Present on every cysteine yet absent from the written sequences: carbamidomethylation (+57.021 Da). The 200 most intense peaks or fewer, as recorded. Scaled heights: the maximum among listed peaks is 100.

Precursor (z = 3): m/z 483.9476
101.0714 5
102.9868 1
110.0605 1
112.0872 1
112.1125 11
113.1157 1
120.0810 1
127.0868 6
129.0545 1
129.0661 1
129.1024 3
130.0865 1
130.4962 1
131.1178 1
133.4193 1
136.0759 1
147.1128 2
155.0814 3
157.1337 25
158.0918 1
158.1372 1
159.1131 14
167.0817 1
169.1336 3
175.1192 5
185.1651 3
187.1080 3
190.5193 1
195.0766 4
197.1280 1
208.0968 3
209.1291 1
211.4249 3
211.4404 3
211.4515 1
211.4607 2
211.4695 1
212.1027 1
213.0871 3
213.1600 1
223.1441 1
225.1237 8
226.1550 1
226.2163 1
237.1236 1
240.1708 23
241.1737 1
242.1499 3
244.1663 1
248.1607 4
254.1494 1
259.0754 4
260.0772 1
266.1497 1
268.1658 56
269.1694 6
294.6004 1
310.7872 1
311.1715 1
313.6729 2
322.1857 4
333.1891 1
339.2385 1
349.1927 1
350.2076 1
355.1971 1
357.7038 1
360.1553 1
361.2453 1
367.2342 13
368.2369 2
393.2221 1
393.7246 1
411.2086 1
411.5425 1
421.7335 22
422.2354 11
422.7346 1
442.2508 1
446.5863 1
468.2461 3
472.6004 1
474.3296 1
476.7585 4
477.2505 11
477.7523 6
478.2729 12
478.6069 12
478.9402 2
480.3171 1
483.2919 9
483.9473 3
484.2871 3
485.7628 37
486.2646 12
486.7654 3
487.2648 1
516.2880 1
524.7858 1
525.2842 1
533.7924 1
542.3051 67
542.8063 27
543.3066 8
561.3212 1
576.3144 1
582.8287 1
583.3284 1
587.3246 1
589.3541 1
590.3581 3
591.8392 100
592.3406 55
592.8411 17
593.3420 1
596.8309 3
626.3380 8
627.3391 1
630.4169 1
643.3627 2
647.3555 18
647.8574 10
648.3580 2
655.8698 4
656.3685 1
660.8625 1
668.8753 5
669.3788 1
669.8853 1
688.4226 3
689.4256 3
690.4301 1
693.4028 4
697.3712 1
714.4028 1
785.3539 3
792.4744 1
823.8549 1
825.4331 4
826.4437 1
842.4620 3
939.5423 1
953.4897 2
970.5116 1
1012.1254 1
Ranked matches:
* [Delta:H(2)C(2)]-LQVIQGAAPGRGTR [80%]
* anything else [20%]
Observed mass: 1448.821 Da
Annotation: 175.1192 is y1, 333.1891 is y3, 643.3627 is y6, 322.1857 is y6²⁺, 714.4028 is y7, 357.7038 is y7²⁺, 393.2221 is y8²⁺, 842.4620 is y9, 421.7335 is y9²⁺, 970.5116 is y10, 485.7628 is y10²⁺, 542.3051 is y11²⁺, 591.8392 is y12²⁺, 655.8698 is y13²⁺, 268.1658 is b2, 367.2342 is b3, 480.3171 is b4, 158.0918 is y1-NH3, 626.3380 is y6-NH3, 313.6729 is y6-NH3²⁺, 697.3712 is y7-NH3, 349.1927 is y7-NH3²⁺, 825.4331 is y9-NH3, 953.4897 is y10-NH3, 476.7585 is y10-H2O²⁺, 477.2505 is y10-NH3²⁺, 533.7924 is y11-NH3²⁺, 582.8287 is y12-H2O²⁺, 583.3284 is y12-NH3²⁺, 647.3555 is y13-NH3²⁺, 350.2076 is b3-NH3, 112.1125 is a1, 240.1708 is a2, 339.2385 is a3, 478.2729 is precursor-NH3³⁺, 483.9473 is precursor³⁺, 127.0868 is int PG-CO, 129.0661 is int GA, 155.0814 is int PG, 185.1651 is int VI-CO, 213.1600 is int VI, 242.1499 is int IQ, 101.0714 is Q immonium, 112.0872 is R-NH3 immonium, 113.1157 is a1+i, 241.1737 is a2+i, 269.1694 is b2+i, 368.2369 is b3+i, 393.7246 is y8²⁺+i, 422.2354 is y9²⁺+i, 422.7346 is y9²⁺+2i, 477.7523 is y10-NH3²⁺+i, 478.6069 is precursor-NH3³⁺+i, 478.9402 is precursor-NH3³⁺+2i, 486.2646 is y10²⁺+i, 486.7654 is y10²⁺+2i, 487.2648 is y10²⁺+3i, 542.8063 is y11²⁺+i, 543.3066 is y11²⁺+2i, 592.3406 is y12²⁺+i, 592.8411 is y12²⁺+2i, 593.3420 is y12²⁺+3i, 627.3391 is y6-NH3+i, 647.8574 is y13-NH3²⁺+i, 648.3580 is y13-NH3²⁺+2i, 656.3685 is y13²⁺+i, 826.4437 is y9-NH3+i

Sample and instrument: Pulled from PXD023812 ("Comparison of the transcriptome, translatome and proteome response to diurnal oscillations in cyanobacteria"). The sample was obtained from Synechocystis sp. PCC 6803 substr. GT-I. Recorded for this sample: strain: PCC 6803 substrain GT-I; material: cells; medium: BG-11; setting: turbidostat photobioreactor, artificial day-night light regime, 7% CO2. The peptides result from digestion with trypsin. Setup: Q Exactive HF, HCD.